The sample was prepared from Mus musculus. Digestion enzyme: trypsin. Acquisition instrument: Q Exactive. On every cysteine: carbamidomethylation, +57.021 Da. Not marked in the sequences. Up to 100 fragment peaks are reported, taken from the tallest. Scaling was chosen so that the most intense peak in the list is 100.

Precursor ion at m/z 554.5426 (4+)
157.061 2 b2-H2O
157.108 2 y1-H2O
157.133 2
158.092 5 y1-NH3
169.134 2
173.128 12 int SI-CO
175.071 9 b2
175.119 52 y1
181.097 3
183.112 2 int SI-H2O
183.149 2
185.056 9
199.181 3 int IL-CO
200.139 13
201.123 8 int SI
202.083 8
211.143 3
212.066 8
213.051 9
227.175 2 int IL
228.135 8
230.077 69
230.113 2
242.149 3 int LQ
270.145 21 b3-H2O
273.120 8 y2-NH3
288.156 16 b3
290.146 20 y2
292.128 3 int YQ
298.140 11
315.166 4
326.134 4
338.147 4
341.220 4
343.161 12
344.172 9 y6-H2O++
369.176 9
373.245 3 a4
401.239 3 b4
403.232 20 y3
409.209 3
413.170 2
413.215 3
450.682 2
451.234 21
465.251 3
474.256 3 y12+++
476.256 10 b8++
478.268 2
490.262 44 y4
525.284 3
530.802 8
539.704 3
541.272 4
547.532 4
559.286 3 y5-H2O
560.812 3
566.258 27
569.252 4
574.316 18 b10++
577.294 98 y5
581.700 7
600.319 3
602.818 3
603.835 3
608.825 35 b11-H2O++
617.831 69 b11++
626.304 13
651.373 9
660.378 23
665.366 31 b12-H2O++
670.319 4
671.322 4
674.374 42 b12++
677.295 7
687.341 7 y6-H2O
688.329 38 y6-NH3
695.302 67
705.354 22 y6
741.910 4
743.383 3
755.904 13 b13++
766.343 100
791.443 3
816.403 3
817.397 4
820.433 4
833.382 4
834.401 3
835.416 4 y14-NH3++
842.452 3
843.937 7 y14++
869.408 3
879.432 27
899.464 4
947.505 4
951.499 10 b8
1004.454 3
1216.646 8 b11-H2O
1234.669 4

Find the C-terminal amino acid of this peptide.
Arginine, symbol R.

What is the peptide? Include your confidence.
* SSILQHERPVSIYQSSIDR	99%

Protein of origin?
Sorbin and SH3 domain-containing protein 2 (Sorbs2, Q3UTJ2), residues 300 to 318.

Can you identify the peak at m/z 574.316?
The m/z 574.316 peak is b10++, meaning the first 10 residues (SSILQHERPV), charge 2+.

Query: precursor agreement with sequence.
Referenced to the computed m/z of 554.5421, the error is +0.9 ppm.

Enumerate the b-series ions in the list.
b2, b3, b4, b8, b10, b11, b12 and b13.